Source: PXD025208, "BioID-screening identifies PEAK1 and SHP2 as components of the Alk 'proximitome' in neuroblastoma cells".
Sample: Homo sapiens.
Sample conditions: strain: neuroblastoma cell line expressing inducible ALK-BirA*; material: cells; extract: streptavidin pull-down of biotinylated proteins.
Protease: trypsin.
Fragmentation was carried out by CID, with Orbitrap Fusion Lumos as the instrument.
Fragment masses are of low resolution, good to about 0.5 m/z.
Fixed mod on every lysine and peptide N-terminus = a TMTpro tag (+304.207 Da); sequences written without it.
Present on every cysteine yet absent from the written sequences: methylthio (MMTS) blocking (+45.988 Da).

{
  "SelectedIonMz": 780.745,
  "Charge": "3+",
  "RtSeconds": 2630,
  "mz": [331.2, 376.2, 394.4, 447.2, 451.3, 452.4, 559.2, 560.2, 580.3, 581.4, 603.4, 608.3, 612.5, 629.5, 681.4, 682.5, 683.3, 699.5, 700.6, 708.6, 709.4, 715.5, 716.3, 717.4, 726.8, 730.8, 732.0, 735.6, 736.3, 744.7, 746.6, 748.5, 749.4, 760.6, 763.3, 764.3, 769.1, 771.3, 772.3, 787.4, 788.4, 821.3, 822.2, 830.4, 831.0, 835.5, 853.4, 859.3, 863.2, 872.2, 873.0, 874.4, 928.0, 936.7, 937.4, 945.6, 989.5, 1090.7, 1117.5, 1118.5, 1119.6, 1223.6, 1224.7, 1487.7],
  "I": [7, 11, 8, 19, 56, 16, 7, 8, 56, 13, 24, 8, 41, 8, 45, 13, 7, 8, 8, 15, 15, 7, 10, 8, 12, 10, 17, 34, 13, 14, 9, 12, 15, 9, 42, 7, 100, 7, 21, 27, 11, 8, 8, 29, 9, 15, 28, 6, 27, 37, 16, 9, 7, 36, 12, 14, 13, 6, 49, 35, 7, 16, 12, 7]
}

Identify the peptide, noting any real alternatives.
AAPTAASDQPDSAATTEK
Conf.: very strong
Competing matches: none in contention

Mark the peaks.
b1 (376.2); b2 (447.2); y1 (451.3); y1 M+1 (452.4); b9^2 (559.2); y2 (580.3); y2 M+1 (581.4); y9-H2O^2 (603.4); b10^2 (608.3); y9^2 (612.5); y3 (681.4); y3 M+1 (682.5); b5 (716.3); b13-H2O^2 (735.6); b13^2 (744.7); b6 (787.4); b6 M+1 (788.4); b15-H2O^2 (821.3); b15^2 (830.4); y5-H2O (835.5); y5 (853.4); b16-H2O^2 (872.2); b7 (874.4); b17-H2O^2 (936.7); b17^2 (945.6); b8 (989.5); b9 (1117.5); b9 M+1 (1118.5); y9 (1223.6); y9 M+1 (1224.7); b13 (1487.7)

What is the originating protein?
Partner of Y14 and mago (PYM1, Q9BRP8), residues 133 to 150.

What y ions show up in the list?
y1, y2, y3, y5 and y9.

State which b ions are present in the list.
b1, b2, b5, b6, b7, b8, b9, b10, b13, b15 and b17.

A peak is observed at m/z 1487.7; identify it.
The ion at m/z 1487.7 is b13, corresponding to the first 13 residues (AAPTAASDQPDSA), charge 1+.